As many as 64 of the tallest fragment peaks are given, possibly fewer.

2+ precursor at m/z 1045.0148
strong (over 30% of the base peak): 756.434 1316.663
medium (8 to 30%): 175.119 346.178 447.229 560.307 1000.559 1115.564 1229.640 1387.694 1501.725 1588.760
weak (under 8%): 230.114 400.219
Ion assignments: 175.119: y1, 230.114: int(TQ), 346.178: y3, 400.219: b4, 447.229: y4, 560.307: y5, 756.434: y7, 1000.559: y9, 1229.640: y11, 1316.663: y12, 1387.694: y13, 1501.725: y14, 1588.760: y15
Possible sequences:
  VTQATSNASNDMLPVITGNR (very likely)
Molecular formula: C85H145N27O32S
Calculated mass: 2088.0270 Da
Error: -5.7 ppm
Backbone bonds with an ion: 12 of 19
Protein: Inositol polyphosphate-4-phosphatase type I A (Inpp4a, D3Z230)
Precursor neutral mass: 2088.015 Da

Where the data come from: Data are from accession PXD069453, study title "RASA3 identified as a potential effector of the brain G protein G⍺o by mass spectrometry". Material from Mus musculus was analysed. Recorded for this sample: material: whole brain lysate immunoprecipitate; treatment: anti-Gαo IP, GTPγS; dose: 100 µM nucleotide; extract: gel plug in-gel tryptic digest. The protease here was trypsin. Measured on Q Exactive Plus.